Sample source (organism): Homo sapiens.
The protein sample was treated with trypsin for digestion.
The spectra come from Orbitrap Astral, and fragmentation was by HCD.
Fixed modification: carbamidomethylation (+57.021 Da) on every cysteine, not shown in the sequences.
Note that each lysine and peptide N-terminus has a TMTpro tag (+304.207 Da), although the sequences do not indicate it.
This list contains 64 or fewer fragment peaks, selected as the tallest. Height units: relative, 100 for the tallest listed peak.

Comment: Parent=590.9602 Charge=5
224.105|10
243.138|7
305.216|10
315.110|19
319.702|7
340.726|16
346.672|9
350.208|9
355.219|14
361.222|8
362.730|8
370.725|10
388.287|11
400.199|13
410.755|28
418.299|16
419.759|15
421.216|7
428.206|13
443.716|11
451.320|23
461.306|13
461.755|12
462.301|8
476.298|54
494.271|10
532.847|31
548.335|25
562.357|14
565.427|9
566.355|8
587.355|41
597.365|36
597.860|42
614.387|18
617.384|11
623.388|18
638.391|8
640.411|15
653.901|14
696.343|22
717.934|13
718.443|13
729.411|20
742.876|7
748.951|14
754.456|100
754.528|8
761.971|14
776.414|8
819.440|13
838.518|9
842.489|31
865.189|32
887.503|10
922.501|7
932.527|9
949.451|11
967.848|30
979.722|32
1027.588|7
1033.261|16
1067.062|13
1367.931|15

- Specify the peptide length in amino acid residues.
  Residue count: 17.

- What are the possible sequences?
  LPHSVLLEIQKELLDYK, very high

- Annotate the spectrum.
  305.216 is intact tag, 361.222 is b4-H2O^2, 410.755 is b5-H2O^2, 418.299 is b1, 419.759 is b5^2, 421.216 is internal PHSV, 451.320 is y1, 476.298 is b6^2, 532.847 is b7^2, 587.355 is prec-H2O^5, 597.365 is b8^2, 614.387 is y2, 653.901 is b9^2, 717.934 is b10^2, 729.411 is y3, 838.518 is b5, 842.489 is y4

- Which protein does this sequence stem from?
  Phosphoserine aminotransferase (PSAT1, Q9Y617), residues 17 to 33.

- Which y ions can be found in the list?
  y1, y2, y3 and y4.

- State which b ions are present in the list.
  b1, b5, b6, b7, b8, b9 and b10.